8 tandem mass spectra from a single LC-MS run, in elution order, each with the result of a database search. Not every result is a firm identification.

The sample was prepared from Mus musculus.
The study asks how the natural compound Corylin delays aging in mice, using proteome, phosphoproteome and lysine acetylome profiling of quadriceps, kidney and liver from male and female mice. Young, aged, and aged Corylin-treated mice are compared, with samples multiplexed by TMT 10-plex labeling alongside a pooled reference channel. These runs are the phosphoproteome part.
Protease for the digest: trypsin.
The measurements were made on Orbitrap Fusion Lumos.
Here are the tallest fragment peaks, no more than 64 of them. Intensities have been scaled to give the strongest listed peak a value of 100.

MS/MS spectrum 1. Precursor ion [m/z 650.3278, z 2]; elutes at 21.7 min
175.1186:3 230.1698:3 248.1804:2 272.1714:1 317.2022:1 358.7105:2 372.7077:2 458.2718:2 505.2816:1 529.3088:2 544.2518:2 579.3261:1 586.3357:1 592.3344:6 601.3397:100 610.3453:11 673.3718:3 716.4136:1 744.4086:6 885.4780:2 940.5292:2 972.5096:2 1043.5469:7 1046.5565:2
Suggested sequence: (+229.16)-SSTVS(+79.97)APVSR
Reliability: 90%
PTMs: a TMT 6/10/11-plex tag on the N-terminus and phosphorylation on S5
Error: -1.8 ppm
Backbone bonds with an ion: 5 of 9
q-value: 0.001
Taxon: Mus musculus
Residues the ladder does not order: S2-T3, V4-S5, P7-S9
Annotated peaks: 175.12 y1, 230.17 cleaved tag, 317.20 b1, 458.27 y4, 505.28 b3, 529.31 y5, 586.34 b4-H2O, 601.34 prec-H3PO4^2+, 673.37 b5-H3PO4, 744.41 b6-H3PO4, 885.48 y9-H3PO4, 940.53 b8-H3PO4

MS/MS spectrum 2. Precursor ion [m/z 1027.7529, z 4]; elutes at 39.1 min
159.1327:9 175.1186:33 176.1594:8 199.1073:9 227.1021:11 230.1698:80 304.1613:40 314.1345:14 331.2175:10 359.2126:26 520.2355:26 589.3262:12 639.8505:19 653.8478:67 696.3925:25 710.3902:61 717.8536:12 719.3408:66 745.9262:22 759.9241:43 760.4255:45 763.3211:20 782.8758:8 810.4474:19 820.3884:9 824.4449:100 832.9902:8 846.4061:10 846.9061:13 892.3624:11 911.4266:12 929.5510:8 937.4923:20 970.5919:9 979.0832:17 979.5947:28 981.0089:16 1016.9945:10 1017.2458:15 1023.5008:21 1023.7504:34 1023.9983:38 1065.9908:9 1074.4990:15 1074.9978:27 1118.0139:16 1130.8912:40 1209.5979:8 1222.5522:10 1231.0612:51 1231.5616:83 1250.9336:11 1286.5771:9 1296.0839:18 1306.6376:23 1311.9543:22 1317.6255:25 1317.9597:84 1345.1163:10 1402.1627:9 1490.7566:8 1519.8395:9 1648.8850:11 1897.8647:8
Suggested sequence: (+229.16)-ETGSDTK(+229.16)ELVEPESPTEEQEQGK(+229.16)ENESEER
Reliability: 99%
PTMs: a TMT 6/10/11-plex tag on the N-terminus, a TMT 6/10/11-plex tag on K7 and a TMT 6/10/11-plex tag on K23
Error: -0.9 ppm
Backbone bonds with an ion: 18 of 29
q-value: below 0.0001
Taxon: Mus musculus
Residues the ladder does not order: T2-D5, P12-E13, P15-E18, Q19-E20, G22-K23, N25-E26, S27-E28
Annotated peaks: 175.12 y1, 199.11 internal-PT, 227.10 internal-EP, 230.17 cleaved tag, 304.16 y2, 314.13 internal-PES, 331.22 a1, 359.21 b1, 520.24 y4, 589.33 b7^2+, 653.85 b8^2+, 710.39 b9^2+, 717.85 y10^2+, 719.34 b5, 759.92 b10^2+, 760.43 b10^2+ isotope, 763.32 y6, 820.39 b6, 824.44 b11^2+, 846.41 y12^2+, 846.91 y12^2+ isotope, 892.36 y7, 937.49 b13^2+, 981.01 b14^2+, 1023.50 prec-NH3^4+, 1023.75 prec-NH3^4+ isotope, 1024.00 prec-NH3^4+ 2nd isotope, 1065.99 y16-NH3^2+, 1074.50 y16^2+, 1075.00 y16^2+ isotope, 1118.01 y17^2+, 1222.55 y19-NH3^2+, 1231.06 y19^2+, 1231.56 y19^2+ isotope, 1286.58 y20-H2O^2+, 1306.64 y9, 1311.95 b29^3+, 1345.12 y21^2+

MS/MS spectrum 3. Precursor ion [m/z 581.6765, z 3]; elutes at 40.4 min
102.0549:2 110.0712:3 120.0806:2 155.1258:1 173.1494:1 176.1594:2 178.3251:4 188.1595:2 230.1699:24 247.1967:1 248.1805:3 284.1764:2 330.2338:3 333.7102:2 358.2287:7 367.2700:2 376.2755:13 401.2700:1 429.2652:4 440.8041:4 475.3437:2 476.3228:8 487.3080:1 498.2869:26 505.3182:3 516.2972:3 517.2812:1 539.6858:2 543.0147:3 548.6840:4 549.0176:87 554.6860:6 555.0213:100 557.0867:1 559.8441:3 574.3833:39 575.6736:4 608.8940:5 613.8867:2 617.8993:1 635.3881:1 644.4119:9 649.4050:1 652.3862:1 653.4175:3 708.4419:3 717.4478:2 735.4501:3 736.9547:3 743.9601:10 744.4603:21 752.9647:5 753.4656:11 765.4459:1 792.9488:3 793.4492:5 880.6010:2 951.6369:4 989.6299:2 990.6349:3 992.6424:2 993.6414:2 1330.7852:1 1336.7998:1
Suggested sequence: (+229.16)-QAS(+79.97)PVAFK(+229.16)K(+229.16)
Reliability: 99%
PTMs: a TMT 6/10/11-plex tag on the N-terminus, phosphorylation on S3, a TMT 6/10/11-plex tag on K8 and a TMT 6/10/11-plex tag on K9
Error: -1.4 ppm
Backbone bonds with an ion: 7 of 8
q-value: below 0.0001
Taxon: Mus musculus
Residues the ladder does not order: P4-V5
Annotated peaks: 120.08 imm F, 230.17 cleaved tag, 330.23 a1, 358.23 b1, 367.27 y2^2+, 376.28 y1, 401.27 a2, 429.27 b2, 440.80 y3^2+, 476.32 y4^2+, 498.29 b3-H3PO4, 549.02 prec-H3PO4^3+, 574.38 y6^2+, 575.67 prec-H2O^3+, 608.89 y7-H3PO4^2+, 635.39 b8-H3PO4^2+, 644.41 y8-H3PO4^2+, 765.45 b6-H3PO4, 880.60 y3, 951.64 y4

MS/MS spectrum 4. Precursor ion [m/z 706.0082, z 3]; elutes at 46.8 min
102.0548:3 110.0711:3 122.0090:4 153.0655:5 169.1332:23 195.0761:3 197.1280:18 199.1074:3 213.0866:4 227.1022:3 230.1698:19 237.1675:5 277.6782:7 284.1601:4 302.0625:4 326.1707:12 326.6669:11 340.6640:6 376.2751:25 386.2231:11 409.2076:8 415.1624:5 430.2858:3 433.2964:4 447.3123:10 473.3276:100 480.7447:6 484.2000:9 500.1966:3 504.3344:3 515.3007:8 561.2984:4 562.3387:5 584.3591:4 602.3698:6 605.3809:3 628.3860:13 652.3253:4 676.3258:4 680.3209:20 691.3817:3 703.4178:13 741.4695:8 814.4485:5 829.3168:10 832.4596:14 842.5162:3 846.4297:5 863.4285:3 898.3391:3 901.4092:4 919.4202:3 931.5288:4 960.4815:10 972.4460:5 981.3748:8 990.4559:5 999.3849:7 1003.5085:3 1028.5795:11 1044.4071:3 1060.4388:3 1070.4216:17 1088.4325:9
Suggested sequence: (+229.16)-SS(+79.97)PVC(+45.99)STAPVETEPK(+229.16)
Reliability: 85%
Other candidates: (+229.16)-S(+79.97)SPVC(+45.99)STAPVETEPK(+229.16) - 15%
The fragments leave the site open.
PTMs: a TMT 6/10/11-plex tag on the N-terminus, phosphorylation on S2, methylthio (MMTS) blocking on C5 and a TMT 6/10/11-plex tag on K15
Error: -0.3 ppm
Backbone bonds with an ion: 10 of 14
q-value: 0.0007
Taxon: Mus musculus
Residues the ladder does not order: S1-S2, P3-V4, S6-A8
Annotated peaks under the best match: 102.05 imm E, 169.13 internal-PV-CO, 197.13 internal-PV, 199.11 internal-EP-CO, 227.10 internal-EP, 230.17 cleaved tag, 237.17 y2^2+, 326.17 internal-PVE, 376.28 y1, 386.22 b2-H3PO4, 473.33 y2, 484.20 b2, 584.36 y3-H2O, 602.37 y3, 652.33 a4, 680.32 b4, 703.42 y4, 814.45 y5-H2O, 829.32 b5, 832.46 y5, 898.34 b6-H2O, 919.42 b7-H3PO4, 931.53 y6, 990.46 b8-H3PO4, 999.38 b7-H2O, 1028.58 y7, 1060.44 a8, 1070.42 b8-H2O, 1088.43 b8

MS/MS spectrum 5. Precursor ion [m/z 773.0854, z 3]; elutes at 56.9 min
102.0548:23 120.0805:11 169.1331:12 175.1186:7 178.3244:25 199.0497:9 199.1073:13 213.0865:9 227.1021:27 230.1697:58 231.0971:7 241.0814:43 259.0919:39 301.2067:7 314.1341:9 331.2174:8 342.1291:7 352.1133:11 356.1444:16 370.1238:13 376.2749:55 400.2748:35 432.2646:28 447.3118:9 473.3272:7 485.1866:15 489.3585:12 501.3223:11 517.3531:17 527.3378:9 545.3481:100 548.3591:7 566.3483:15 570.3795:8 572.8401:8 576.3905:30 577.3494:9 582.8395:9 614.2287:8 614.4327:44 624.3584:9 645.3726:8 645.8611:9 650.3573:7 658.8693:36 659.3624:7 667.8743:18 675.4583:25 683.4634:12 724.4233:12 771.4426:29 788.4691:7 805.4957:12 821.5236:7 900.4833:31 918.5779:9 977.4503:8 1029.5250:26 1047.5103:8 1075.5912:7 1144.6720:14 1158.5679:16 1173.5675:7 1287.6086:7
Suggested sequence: (+229.16)-AVPS(+79.97)PSEPVPESGVVSIK(+229.16)
Reliability: 90%
Other candidates: (+229.16)-AVPSPS(+79.97)EPVPESGVVSIK(+229.16) - 5%
The fragments leave the site open.
PTMs: a TMT 6/10/11-plex tag on the N-terminus, phosphorylation on S4 and a TMT 6/10/11-plex tag on K18
Error: -1.7 ppm
Backbone bonds with an ion: 9 of 17
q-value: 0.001
Taxon: Mus musculus
Residues the ladder does not order: P3-E7, P8-V9, P10-E11, S12-V14
Annotated peaks under the best match: 102.05 imm E, 230.17 cleaved tag, 301.21 b1, 314.13 internal-PSE, 376.27 y1, 400.27 b2, 489.36 y2, 566.35 b4-H3PO4, 572.84 y9^2+, 576.39 y3, 675.46 y4, 918.58 y7, 977.45 b7, 1075.59 b9-H3PO4, 1144.67 y9, 1173.57 b9

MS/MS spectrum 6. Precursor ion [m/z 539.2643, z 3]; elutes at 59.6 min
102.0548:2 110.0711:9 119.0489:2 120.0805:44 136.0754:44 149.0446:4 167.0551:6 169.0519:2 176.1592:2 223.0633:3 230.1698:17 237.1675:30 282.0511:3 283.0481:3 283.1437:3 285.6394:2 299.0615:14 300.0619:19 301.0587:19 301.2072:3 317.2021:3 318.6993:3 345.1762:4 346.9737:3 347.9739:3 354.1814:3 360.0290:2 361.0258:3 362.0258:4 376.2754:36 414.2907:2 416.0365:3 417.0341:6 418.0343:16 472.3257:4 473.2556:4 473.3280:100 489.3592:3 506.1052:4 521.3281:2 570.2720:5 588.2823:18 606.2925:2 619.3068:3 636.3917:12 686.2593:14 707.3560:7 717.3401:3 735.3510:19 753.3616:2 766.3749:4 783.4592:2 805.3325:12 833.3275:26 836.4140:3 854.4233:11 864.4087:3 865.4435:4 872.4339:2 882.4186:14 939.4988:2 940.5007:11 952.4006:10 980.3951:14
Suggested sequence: (+229.16)-SS(+79.97)SDFFYPK(+229.16)
Reliability: 60%
Other candidates: (+229.16)-SSS(+79.97)DFFYPK(+229.16) - 40%
The fragments leave the site open.
Taxon: Mus musculus
Annotated peaks under the best match: 120.08 imm F, 136.08 imm Y, 230.17 cleaved tag, 237.17 y2^2+, 317.20 b1, 318.70 y3^2+, 376.28 y1, 473.26 b3-H3PO4, 473.33 y2, 588.28 b4-H3PO4, 636.39 y3, 686.26 b4, 735.35 b5-H3PO4, 783.46 y4, 805.33 a5, 833.33 b5, 882.42 b6-H3PO4, 952.40 a6, 980.40 b6

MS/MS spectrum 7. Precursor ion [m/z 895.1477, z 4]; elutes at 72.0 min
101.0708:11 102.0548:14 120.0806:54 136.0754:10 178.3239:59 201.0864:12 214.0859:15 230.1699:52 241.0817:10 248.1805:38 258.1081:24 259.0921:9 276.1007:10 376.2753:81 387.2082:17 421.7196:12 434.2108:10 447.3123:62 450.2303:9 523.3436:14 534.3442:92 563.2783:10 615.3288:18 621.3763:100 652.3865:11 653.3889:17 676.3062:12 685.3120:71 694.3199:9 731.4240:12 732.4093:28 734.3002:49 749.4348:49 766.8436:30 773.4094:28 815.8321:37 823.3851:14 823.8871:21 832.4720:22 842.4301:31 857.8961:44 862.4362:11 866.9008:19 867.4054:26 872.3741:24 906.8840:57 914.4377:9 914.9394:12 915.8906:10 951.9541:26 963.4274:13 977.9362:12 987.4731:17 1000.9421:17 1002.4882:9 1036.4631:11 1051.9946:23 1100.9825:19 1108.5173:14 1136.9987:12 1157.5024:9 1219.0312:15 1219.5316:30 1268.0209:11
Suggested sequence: (+229.16)-RGTGGDS(+79.97)GPEEDYLSLGAEAC(+45.99)NFM(+15.99)QSSAK(+229.16)
Reliability: 99%
PTMs: a TMT 6/10/11-plex tag on the N-terminus, phosphorylation on S7, methylthio (MMTS) blocking on C21, oxidation on M24 and a TMT 6/10/11-plex tag on K29
Error: +0.1 ppm
Backbone bonds with an ion: 14 of 28
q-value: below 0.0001
Taxon: Mus musculus
Residues the ladder does not order: R1-D6, S7-D12, L16-G17, A20-N22, F23-M24
Annotated peaks: 101.07 imm Q, 102.05 imm E, 120.08 imm F, 136.08 imm Y, 201.09 internal-AE, 230.17 cleaved tag, 241.08 internal-EE-H2O, 258.11 internal-GAE, 259.09 internal-EE, 276.10 internal-M(+15.99)Q, 376.28 y1, 387.21 b6^2+, 421.72 b7-H3PO4^2+, 447.31 y2, 450.23 b8-H3PO4^2+, 534.34 y3, 563.28 b10-H3PO4^2+, 621.38 y4, 685.31 b12-H3PO4^2+, 731.42 y5-H2O, 732.41 y5-NH3, 734.30 b12^2+, 749.43 y5, 766.84 b13-H3PO4^2+, 773.41 b6, 815.83 b13^2+, 823.39 b14-H3PO4^2+, 823.89 b14-H3PO4^2+ isotope, 832.47 y6-CH4SO, 842.43 b7-H3PO4, 866.90 b15-H3PO4^2+, 867.41 b15-H3PO4^2+ isotope, 872.37 b14^2+, 906.88 b15-H2O^2+, 915.89 b15^2+, 951.95 b17-H3PO4^2+, 963.43 b16-H2O^2+, 987.47 b18-H3PO4^2+, 1000.94 b17^2+, 1036.46 b18^2+, 1051.99 b19-H3PO4^2+, 1100.98 b19^2+, 1219.03 b22-H3PO4^2+, 1219.53 b22-H3PO4^2+ isotope, 1268.02 b22^2+

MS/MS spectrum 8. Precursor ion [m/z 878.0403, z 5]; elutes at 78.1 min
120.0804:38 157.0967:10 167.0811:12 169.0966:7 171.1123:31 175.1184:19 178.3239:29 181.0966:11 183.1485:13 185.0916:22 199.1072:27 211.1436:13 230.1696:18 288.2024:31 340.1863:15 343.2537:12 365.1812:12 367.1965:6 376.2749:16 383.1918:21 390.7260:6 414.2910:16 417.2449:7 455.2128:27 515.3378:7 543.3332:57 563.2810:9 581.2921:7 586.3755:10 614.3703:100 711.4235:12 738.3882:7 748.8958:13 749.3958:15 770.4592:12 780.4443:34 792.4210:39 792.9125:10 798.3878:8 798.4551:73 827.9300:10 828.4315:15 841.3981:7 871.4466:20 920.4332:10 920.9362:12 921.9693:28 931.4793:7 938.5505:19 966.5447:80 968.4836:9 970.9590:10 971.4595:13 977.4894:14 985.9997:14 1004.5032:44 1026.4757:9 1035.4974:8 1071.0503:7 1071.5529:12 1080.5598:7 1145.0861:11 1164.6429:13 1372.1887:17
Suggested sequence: (+229.16)-LAEAPSPAPTPSPTPLEDFGLQTSASPGRLS(+79.97)PDFVEELR
Reliability: 95%
PTMs: a TMT 6/10/11-plex tag on the N-terminus and phosphorylation on S31
Error: -0.5 ppm
Backbone bonds with an ion: 16 of 38
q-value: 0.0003
Residues the ladder does not order: P7-A8, P9-T10, P11-Q22, S24-A25, S26-S31, P32-D33, F34-E36
Annotated peaks: 120.08 imm F, 157.10 internal-PS-CO, 167.08 internal-PS-H2O, 169.10 internal-AP, 171.11 internal-GL, 175.12 y1, 181.10 internal-PT-H2O, 183.15 internal-PL-CO, 185.09 internal-PS, 199.11 internal-PT, 211.14 internal-PL, 230.17 cleaved tag, 288.20 y2, 340.19 internal-PLE, 343.25 b1, 367.20 internal-PAPT, 383.19 internal-PTPS, 414.29 b2, 417.24 y3, 455.21 internal-PLED, 515.34 a3, 543.33 b3, 581.29 internal-PTPSPT, 586.38 a4, 614.37 b4, 711.42 b5, 748.90 y13-H3PO4^2+, 749.40 y13-H3PO4^2+ isotope, 770.46 a6, 780.44 b6-H2O, 792.42 y6, 798.46 b6, 827.93 y15-H3PO4^2+, 828.43 y15-H3PO4^2+ isotope, 841.40 y14^2+, 871.45 y16-H3PO4^2+, 920.43 y16^2+, 920.94 y16^2+ isotope, 921.97 y17-H3PO4^2+, 938.55 a8, 966.54 b8, 970.96 y17^2+, 971.46 y17^2+ isotope, 986.00 y18-H3PO4^2+, 1004.50 y8, 1026.48 y18-NH3^2+, 1071.05 y20-H3PO4^2+, 1071.55 y20-H3PO4^2+ isotope, 1164.64 b10